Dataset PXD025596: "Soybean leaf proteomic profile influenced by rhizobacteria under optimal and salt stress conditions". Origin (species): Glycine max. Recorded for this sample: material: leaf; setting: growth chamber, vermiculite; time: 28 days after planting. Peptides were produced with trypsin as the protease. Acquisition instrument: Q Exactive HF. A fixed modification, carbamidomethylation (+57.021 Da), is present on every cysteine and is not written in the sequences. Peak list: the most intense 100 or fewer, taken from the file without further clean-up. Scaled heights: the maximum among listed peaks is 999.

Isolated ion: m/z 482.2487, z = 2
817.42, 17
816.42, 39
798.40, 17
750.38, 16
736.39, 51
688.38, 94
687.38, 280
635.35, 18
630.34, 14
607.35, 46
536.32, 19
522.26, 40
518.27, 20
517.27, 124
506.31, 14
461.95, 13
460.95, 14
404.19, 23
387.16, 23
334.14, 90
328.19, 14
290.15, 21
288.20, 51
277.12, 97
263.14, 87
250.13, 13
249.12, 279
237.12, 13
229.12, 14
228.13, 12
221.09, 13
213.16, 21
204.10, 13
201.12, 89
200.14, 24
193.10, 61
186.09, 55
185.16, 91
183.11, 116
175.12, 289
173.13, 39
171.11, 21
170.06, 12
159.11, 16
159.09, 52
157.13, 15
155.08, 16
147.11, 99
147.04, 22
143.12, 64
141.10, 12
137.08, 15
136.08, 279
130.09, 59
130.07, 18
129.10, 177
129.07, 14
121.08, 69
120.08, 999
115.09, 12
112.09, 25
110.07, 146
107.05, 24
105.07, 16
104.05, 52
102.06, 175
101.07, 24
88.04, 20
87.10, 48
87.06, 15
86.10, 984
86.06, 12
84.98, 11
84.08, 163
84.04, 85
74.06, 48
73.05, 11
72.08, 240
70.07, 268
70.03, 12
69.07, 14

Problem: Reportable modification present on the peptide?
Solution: None.

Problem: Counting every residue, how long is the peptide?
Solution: Its length is 8 residues.

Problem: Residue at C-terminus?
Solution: Arginine, written R.

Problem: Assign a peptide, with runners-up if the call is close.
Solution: FEGILNDR - secure, 99%

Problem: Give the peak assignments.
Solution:
mz,ion
175.12,y1
290.15,y2
404.19,y3
517.27,y4
687.38,y6
816.42,y7
277.12,b2
334.14,b3
387.16,y3-NH3
798.40,y7-H2O
249.12,a2
143.12,int(GI-CO)
171.11,int(GI)
200.14,int(LN-CO)
228.13,int(LN)
84.04,imm. E-H2O
86.10,imm. L/I
87.06,imm. N
88.04,imm. D
102.06,imm. E
112.09,imm. R-NH3
120.08,imm. F
87.10,imm. L/I M+1
121.08,imm. F M+1
250.13,a2 M+1
518.27,y4 M+1
688.38,y6 M+1
817.42,y7 M+1

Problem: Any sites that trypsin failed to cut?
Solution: None.

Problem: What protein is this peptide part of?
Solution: Aminopeptidase (LOC100811437, I1JTZ0), residues 107 to 114 (other genes whose proteins hold it: 1).